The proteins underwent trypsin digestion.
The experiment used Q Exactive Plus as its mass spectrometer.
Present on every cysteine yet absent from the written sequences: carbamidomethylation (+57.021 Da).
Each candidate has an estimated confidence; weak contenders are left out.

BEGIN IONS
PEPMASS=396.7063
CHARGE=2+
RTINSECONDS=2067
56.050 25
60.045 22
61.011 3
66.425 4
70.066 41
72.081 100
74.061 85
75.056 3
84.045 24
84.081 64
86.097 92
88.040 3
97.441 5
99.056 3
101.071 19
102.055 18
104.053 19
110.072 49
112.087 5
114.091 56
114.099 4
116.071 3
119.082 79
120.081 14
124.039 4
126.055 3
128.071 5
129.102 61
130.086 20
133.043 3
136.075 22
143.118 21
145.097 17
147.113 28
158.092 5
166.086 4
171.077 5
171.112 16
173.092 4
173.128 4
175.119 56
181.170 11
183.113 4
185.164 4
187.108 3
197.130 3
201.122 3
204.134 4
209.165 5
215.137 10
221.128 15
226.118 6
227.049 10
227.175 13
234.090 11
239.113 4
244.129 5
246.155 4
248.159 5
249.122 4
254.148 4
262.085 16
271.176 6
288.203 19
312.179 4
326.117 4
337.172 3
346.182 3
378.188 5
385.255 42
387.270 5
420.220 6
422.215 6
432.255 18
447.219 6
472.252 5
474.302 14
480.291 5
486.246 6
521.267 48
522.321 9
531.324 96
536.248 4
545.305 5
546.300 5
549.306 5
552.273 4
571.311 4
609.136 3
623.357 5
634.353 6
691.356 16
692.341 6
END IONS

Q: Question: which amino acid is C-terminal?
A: The residue is arginine (R).

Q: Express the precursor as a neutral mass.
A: 791.398 Da; that is (m/z − 1.00728) times 2.

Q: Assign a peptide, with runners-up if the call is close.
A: {"TCGSVLR": "99%"}

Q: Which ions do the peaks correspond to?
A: {"imm S": 60.05, "imm V": 72.08, "a1": 74.06, "imm L/I": 86.10, "imm R-17": 112.09, "imm C(cam)": 133.04, "y1-17": 158.09, "y1": 175.12, "int(GSV-18)": 226.12, "a2": 234.09, "int(GSV)": 244.13, "b2": 262.09, "y2-17": 271.18, "y2": 288.20, "y6-18^2": 337.17, "y6^2": 346.18, "y3": 387.27, "y4": 474.30, "y5": 531.32, "y6": 691.36}

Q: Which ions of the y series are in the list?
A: y1, y2, y3, y4, y5 and y6.

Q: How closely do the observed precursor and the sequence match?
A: Against the calculated m/z of 396.7053, the error is +2.6 ppm.

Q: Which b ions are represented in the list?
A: b2.